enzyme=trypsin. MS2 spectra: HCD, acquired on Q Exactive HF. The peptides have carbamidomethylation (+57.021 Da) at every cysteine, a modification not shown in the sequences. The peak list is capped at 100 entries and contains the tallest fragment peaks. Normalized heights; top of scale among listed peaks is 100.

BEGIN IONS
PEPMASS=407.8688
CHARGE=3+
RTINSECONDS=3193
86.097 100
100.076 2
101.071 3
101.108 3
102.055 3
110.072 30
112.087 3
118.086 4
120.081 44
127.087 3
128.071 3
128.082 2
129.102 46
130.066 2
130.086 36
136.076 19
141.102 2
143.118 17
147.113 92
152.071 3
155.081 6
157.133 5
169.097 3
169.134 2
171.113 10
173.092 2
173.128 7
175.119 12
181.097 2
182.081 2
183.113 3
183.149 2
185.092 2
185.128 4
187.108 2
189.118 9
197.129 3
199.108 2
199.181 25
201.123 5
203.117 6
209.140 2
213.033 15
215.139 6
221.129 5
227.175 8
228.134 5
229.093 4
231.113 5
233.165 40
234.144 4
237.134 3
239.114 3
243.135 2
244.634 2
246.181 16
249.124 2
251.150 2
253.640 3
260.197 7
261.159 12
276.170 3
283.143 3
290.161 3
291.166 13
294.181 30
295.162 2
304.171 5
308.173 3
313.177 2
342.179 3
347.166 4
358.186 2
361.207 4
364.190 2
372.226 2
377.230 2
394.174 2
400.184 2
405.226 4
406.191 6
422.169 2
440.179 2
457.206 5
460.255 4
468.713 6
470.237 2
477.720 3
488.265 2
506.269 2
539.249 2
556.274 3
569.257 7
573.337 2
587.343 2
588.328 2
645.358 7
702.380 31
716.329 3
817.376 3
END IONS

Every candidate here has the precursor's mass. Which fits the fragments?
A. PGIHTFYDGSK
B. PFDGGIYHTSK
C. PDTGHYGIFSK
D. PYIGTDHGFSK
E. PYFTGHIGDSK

A, which is PGIHTFYDGSK. Matched b and y ion counts: 13 for A, 2 for B, 2 for C, 2 for D and 3 for E.

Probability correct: 0.99
Peak annotations: imm L/I 86.097, y1 147.113, y1-H2O 129.102, imm F 120.081, y1-NH3 130.086, imm H 110.072, imm Y 136.076, internal-GI-CO 143.118, y3 291.166, internal-GI 171.113, y5 569.257, b2 155.081, y4 406.191, y8-H2O++ 468.713, b4++ 203.117, internal-TF-CO 221.129, b8-H2O++ 457.206, internal-TF-H2O 231.113, y2 234.144, b4 405.226, b5++ 253.640, internal-GIH 308.173, internal-HT 239.114, imm K 101.108, y7 817.376, a2 127.087, y8++ 477.720, y6 716.329, b5-H2O++ 244.634, a4 377.230, internal-TF 249.124, internal-IH 251.150, b5 506.269, b5-H2O 488.265, y7-H2O++ 400.184